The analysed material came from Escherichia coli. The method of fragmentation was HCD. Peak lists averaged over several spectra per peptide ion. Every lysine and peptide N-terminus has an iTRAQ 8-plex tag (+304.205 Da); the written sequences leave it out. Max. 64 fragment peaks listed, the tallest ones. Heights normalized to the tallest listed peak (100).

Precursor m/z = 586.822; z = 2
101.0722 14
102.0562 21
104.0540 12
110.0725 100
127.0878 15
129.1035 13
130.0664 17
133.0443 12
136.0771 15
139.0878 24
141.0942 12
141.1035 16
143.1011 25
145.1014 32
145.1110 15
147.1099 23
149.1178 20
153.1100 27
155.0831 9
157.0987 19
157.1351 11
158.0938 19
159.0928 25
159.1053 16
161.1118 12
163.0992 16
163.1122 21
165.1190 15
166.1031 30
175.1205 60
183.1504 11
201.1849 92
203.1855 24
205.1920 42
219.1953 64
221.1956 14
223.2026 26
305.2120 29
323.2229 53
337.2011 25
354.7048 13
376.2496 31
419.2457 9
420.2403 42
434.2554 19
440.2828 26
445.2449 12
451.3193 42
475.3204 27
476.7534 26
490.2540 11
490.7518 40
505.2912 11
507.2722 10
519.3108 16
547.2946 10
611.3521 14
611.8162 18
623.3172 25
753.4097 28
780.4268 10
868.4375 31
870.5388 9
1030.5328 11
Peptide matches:
* DVFNAFR [high, 90%]
Chemical formula: C47[13C]7H81N14[15N]O14
Theoretical neutral mass: 1171.6293 Da
Intensity explained: 14%
Source protein: Uracil-DNA glycosylase (ung, P12295)
Position in protein: 43-49
Fragment annotation: y1 at 175.1205; b1 at 420.2403; cleaved tag at 305.2120; y6 at 753.4097; y1-NH3 at 158.0938; b2 at 519.3108; b4 at 780.4268; y4 at 507.2722